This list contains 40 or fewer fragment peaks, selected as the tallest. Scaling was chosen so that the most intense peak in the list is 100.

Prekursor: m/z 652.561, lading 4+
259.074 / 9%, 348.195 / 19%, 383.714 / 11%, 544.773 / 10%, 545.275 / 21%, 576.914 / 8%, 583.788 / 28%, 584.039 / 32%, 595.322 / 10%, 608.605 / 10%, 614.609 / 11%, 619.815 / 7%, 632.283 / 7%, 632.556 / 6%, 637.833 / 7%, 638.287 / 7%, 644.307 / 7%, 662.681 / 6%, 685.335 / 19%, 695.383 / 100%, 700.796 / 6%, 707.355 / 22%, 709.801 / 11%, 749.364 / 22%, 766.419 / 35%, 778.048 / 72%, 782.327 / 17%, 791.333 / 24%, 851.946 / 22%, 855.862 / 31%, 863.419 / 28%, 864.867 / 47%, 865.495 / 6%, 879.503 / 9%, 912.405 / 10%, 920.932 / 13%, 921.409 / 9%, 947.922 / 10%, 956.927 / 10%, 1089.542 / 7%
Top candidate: QM[Oxidation]PDNRVQC[Carbamidomethyl]C[Carbamidomethyl]LYFIAPSGHGLK
Confidence: probable
PTMs: oxidation on M2, carbamidomethylation on C9 and carbamidomethylation on C10
Molecular formula: C112H175N33O33S3
Intensity explained: 70%
Bond coverage: 7 of 21
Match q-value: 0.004
Species: Mus musculus
Neutral mass: 2606.215 Da
Marked peaks: y7 695.38 | y7²⁺ 348.20 | y8 766.42 | y8²⁺ 383.71 | y9 879.50 | y11²⁺ 595.32 | y18³⁺ 707.36 | y20³⁺ 778.05 | y20⁴⁺ 583.79 | b11²⁺ 709.80 | b12²⁺ 791.33 | b13²⁺ 864.87 | b14²⁺ 921.41 | b15²⁺ 956.93 | b2-NH3 259.07 | b11-H2O²⁺ 700.80 | b12-H2O²⁺ 782.33 | b13-H2O²⁺ 855.86 | b14-H2O²⁺ 912.41 | b15-H2O²⁺ 947.92 | y20⁴⁺ iso1 584.04

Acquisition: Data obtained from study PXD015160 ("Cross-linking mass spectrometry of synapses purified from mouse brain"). Organism: Mus musculus. Cross-linking mass spectrometry of mouse hippocampal synaptosomes cross-linked with DSSO to map synaptic protein complexes. Three biologically independent replicates were analysed, each fractionated by strong cation exchange. Experimental condition: material: hippocampal synaptosomes; treatment: DSSO cross-linking. enzyme=trypsin. Fragmentation: CID; instrument: LTQ Orbitrap.